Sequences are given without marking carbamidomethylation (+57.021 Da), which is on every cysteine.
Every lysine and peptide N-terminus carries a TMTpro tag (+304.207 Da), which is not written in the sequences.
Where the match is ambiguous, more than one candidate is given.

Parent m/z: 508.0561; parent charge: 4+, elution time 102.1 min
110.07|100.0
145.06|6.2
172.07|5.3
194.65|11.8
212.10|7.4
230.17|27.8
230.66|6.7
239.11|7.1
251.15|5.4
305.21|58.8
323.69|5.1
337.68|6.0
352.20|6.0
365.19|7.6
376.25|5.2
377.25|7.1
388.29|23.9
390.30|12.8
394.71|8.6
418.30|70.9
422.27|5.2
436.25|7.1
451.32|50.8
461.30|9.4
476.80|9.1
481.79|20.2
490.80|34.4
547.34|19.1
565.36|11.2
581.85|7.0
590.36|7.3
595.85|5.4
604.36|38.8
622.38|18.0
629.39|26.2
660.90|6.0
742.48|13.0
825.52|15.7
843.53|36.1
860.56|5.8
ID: LPNLTHLNLSGNK, 99%
Cleavages seen: 11 of 12; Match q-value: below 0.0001; Source protein: Acidic leucine-rich nuclear phosphoprotein 32 family member B (ANP32B, Q92688); Protein positions: 87-99; Species: Homo sapiens; Precursor neutral mass: 2028.195 Da; Order not shown by the fragments: P2-N3
Fragment matches: [(110.07, "immonium H"), (145.06, "internal-SG"), (172.07, "internal-GN"), (212.10, "internal-PN"), (239.11, "internal-TH"), (251.15, "internal-HL"), (305.21, "intact tag"), (352.20, "internal-LTH"), (365.19, "internal-HLN"), (390.30, "a(1)"), (418.30, "b(1)"), (451.32, "y(1)"), (481.79, "b(6)-H2O(2+)"), (490.80, "b(6)(2+)"), (547.34, "b(7)(2+)"), (565.36, "y(2)"), (595.85, "b(8)-NH3(2+)"), (604.36, "b(8)(2+)"), (622.38, "y(3)"), (629.39, "b(3)"), (660.90, "b(9)(2+)"), (742.48, "b(4)"), (825.52, "b(5)-H2O"), (843.53, "b(5)")]

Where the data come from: The sample was taken from Homo sapiens. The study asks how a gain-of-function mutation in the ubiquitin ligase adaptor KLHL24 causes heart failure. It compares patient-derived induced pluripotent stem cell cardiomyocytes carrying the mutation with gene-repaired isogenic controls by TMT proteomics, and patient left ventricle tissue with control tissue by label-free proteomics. The peptides come from proteins digested with trypsin. For these measurements the instrument was Orbitrap Exploris 480 and fragmentation was done by HCD.